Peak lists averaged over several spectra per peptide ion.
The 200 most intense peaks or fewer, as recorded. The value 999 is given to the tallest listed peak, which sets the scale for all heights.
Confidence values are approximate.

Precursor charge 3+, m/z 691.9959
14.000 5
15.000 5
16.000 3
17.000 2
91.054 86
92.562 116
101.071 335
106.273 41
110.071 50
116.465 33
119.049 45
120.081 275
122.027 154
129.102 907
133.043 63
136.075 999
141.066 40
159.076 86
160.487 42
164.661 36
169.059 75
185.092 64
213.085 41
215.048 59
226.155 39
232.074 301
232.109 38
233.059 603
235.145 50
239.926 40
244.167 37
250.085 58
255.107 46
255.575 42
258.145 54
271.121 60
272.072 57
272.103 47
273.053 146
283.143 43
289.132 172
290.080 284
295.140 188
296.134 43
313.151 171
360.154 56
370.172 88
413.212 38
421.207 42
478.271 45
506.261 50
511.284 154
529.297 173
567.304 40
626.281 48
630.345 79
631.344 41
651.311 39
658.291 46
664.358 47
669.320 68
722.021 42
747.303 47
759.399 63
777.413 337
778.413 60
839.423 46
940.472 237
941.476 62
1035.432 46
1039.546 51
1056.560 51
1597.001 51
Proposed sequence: TGIKETFYVC[Carbamidomethyl]KPSQGAGQC - 99%
Elemental formula: C89H140N24O29S2; Protein match: Galactokinase (galK, P0A6T3); Residues: 364-382; Taxon: Escherichia coli; Stretches of unproven order: T1-G2, I3-E5, C10-K11, P12-G17
Fragment matches: 122.027 (y1); 250.085 (y2); 747.303 (y8); 1035.432 (y10); 159.076 (b2); 529.297 (b5); 630.345 (b6); 777.413 (b7); 940.472 (b8); 1039.546 (b9); 232.074 (y2-H2O); 233.059 (y2-NH3); 290.080 (y3-NH3); 141.066 (b2-H2O); 511.284 (b5-H2O); 759.399 (b7-H2O); 244.167 (a3); 185.092 (internal-PS); 226.155 (internal-KP); 258.145 (internal-KE); 289.132 (internal-C[Carbamidomethyl]K); 295.140 (internal-PSQ-H2O); 313.151 (internal-PSQ); 370.172 (internal-PSQG); 506.261 (internal-KETF); 101.071 (imm. Q); 120.081 (imm. F); 133.043 (imm. C(cam)); 136.075 (imm. Y); 631.344 (b6 M+1); 778.413 (b7 M+1); 941.476 (b8 M+1)

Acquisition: Sample origin: Escherichia coli. Fragmentation by HCD.